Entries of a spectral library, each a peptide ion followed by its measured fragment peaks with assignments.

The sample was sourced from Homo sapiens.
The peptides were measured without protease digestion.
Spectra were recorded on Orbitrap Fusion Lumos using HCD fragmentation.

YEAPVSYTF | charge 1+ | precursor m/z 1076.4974
136.0758 (6752) "imm(Y)" / 141.1018 (907) / 166.0863 (1074) "y1+" / 169.0971 (2522) /
169.1262 (853) / 169.1336 (9999) / 178.2192 (1505) / 187.0792 (687) /
187.1077 (1348) / 197.1284 (7777) / 201.0866 (710) / 211.0696 (907) /
223.0404 (705) / 223.1073 (1296) / 249.1229 (779) "y2-H2O+" / 250.1546 (748) /
251.1036 (3273) / 265.1184 (2884) "a2+" / 266.1502 (5817) "int(PVS-H2O)" / 267.1347 (3121) "y2+" /
268.1658 (2372) "int(APV)" / 273.8860 (738) / 284.1603 (9840) "int(PVS)" / 293.1129 (7494) "b2+" /
299.1388 (781) / 316.3907 (719) / 326.1348 (1187) / 332.1604 (1013) /
337.1877 (1805) / 351.2029 (889) / 352.1501 (2726) "int(SYT)" / 355.1974 (2413) "int(APVS)" /
364.1502 (7056) "b3+" / 396.1547 (1161) / 401.2188 (1970) / 418.1978 (920) /
419.2284 (3388) / 429.2122 (3342) / 433.1714 (714) / 447.2244 (2778) "int(PVSY)" /
448.2191 (731) / 461.2033 (1849) "b4+" / 472.2580 (1036) / 473.1936 (689) /
480.1761 (852) / 482.1906 (822) / 489.2348 (1123) / 499.2195 (1892) "y4-H2O+" /
500.2506 (1515) / 530.2631 (2037) / 543.2076 (744) / 548.2727 (2293) "int(PVSYT)" /
560.2714 (1709) "b5+" / 562.2946 (843) / 576.2650 (828) / 580.7840 (868) /
601.3017 (881) / 629.2949 (768) "b6-H2O+" / 647.3047 (904) "b6+" / 695.3409 (940) "y6-H2O+" /
713.3500 (3076) "y6+" / 803.9052 (792) / 937.7751 (700) / 963.5488 (3292)
Est. probability: 99%

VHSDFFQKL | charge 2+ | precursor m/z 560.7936
110.0715 (1299) "imm(H)" / 120.0810 (2126) "imm(F)" / 123.1170 (951) / 129.1024 (5327) /
132.1019 (685) "y1+" / 136.0758 (3117) / 145.0496 (569) / 166.0532 (460) /
166.0610 (2417) / 166.0863 (742) / 176.0919 (533) / 209.1397 (1523) "a2+" /
216.1232 (9999) / 220.1081 (1990) / 227.1755 (487) / 237.1347 (6157) "b2+" /
239.1504 (718) / 240.1343 (1871) / 249.1598 (4399) / 260.1969 (2727) "y2+" /
276.1341 (693) / 277.1546 (1335) / 298.2009 (401) / 313.1227 (434) /
324.1673 (608) "b3+" / 339.6827 (445) / 350.1356 (803) "int(SDF)" / 371.2286 (472) "y3-NH3+" /
388.2553 (445) "y3+" / 422.2216 (7914) / 439.1932 (569) "b4+" / 454.7171 (459) /
497.2045 (713) "int(SDFF)" / 502.2540 (1098) "y8-H2O++" / 502.7477 (793) "y8-NH3++" / 504.2503 (474) /
504.3092 (735) / 511.2591 (3620) "y8++" / 525.3361 (479) / 542.3658 (1136) /
542.9070 (472) / 543.2787 (515) / 551.7888 (1234) "precursor-H2O++" / 558.2668 (434) "a5+" /
586.2620 (1852) "b5+" / 625.2637 (716) / 634.2616 (858) / 682.3918 (762) "y5+" /
705.3347 (631) "a6+" / 715.3228 (642) "b6-H2O+" / 731.4662 (539) / 733.3307 (2395) "b6+" /
746.3840 (2712) / 750.3575 (677) / 762.3205 (1291) / 797.4170 (433) "y6+" /
833.4006 (463) / 843.4398 (5991) / 844.5498 (1194) / 861.3894 (2352) "b7+" /
867.4290 (781) "y7-NH3+" / 880.4916 (890) / 884.4514 (4875) "y7+" / 1007.6115 (541)
Est. probability: 99%

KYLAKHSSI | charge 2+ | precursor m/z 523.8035
110.0712 (647) "imm(H)" / 127.0865 (881) / 129.1023 (9999) / 136.0616 (567) /
136.0756 (1046) "imm(Y)" / 167.0553 (546) / 175.0711 (731) "int(SS)" / 178.2200 (549) /
197.1645 (739) / 219.1338 (1011) "y2+" / 225.0988 (530) "int(HS)" / 229.1187 (1812) /
231.1236 (593) / 247.1446 (950) / 274.1545 (508) "b2-H2O+" / 275.1389 (918) "b2-NH3+" /
292.1662 (1573) "b2+" / 301.0591 (1243) / 302.0579 (562) / 387.2378 (536) "b3-H2O+" /
405.2502 (636) "b3+" / 411.3495 (503) / 414.7401 (854) "b7++" / 425.2155 (561) "y4-H2O+" /
432.2739 (536) / 441.2021 (530) / 443.2246 (3876) "y4+" / 449.2509 (1132) "b8-H2O++" /
449.7455 (610) "b8-NH3++" / 458.2558 (1875) "b8++" / 459.7590 (670) "y8++" / 467.2615 (2640) /
476.2850 (882) "b4+" / 495.8353 (679) / 504.7521 (640) / 506.2899 (611) /
506.7795 (613) / 514.7986 (2064) "precursor-H2O++" / 515.2924 (3913) "precursor-NH3++" / 518.2549 (578) /
536.7526 (1203) / 537.2523 (1214) / 571.3206 (1065) "y5+" / 592.7838 (1533) /
595.3354 (1181) / 604.3823 (1040) "b5+" / 613.3476 (546) / 638.3110 (1316) /
642.3563 (2998) "y6+" / 656.3162 (994) / 670.3132 (1899) / 676.8307 (839) /
700.3817 (582) / 705.3429 (1606) / 706.4089 (516) / 719.4221 (498) /
723.4299 (1259) "b6-H2O+" / 737.4302 (756) "y7-H2O+" / 740.8660 (501) / 755.4411 (6462) "y7+" /
787.4083 (929) / 828.4733 (916) "b7+" / 900.4943 (1291) "y8-H2O+" / 918.5046 (6941) "y8+"
Est. probability: 99%

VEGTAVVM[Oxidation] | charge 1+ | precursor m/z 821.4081
112.0506 (907) / 120.0807 (1328) / 127.0864 (1421) / 129.1021 (1966) /
138.0543 (695) / 143.0814 (693) / 151.1374 (762) / 152.0566 (1372) /
155.0812 (1859) / 159.0762 (812) "int(GT)" / 166.0532 (6391) "y1+" / 171.0762 (2174) /
171.1127 (1199) "int(AV)" / 178.2197 (1075) / 199.1438 (1006) "int(VV)" / 201.1235 (1142) "a2+" /
212.1025 (2771) / 226.1184 (1017) / 229.1178 (2612) "b2+" / 229.1298 (735) /
240.1344 (858) / 242.1133 (2251) / 265.1215 (8954) "y2+" / 270.1088 (1648) "int(EGT-H2O)" /
270.1815 (1689) "int(AVV)" / 272.1615 (1103) "int(TAV)" / 286.1397 (1878) "b3+" / 288.1190 (1700) "int(EGT)" /
301.1870 (2245) / 313.1502 (889) / 323.1347 (1003) / 329.1820 (3083) "int(GTAV)" /
341.1448 (4052) / 342.1663 (813) / 349.8785 (710) / 359.1570 (3340) "int(EGTA)" /
364.1899 (2164) "y3+" / 369.1770 (1482) "b4-H2O+" / 394.2072 (851) / 410.2388 (1476) /
412.2192 (3447) / 413.2021 (3230) / 419.2951 (742) / 422.2049 (1695) /
428.2499 (2420) / 430.2286 (4455) "a5+" / 435.2289 (893) "y4+" / 440.2137 (9276) "b5-H2O+" /
441.2343 (1463) / 458.2247 (9999) "b5+" / 469.4703 (731) / 494.2592 (1711) /
511.2872 (1311) / 512.2714 (2590) / 521.2719 (1191) / 529.3005 (3615) "a6+" /
539.2820 (7997) "b6-H2O+" / 557.2933 (6371) "b6+" / 567.3137 (825) / 606.2905 (1310) /
616.2718 (1642) / 634.2825 (872) / 638.3526 (1205) "b7-H2O+" / 711.3789 (905)
Est. probability: 99%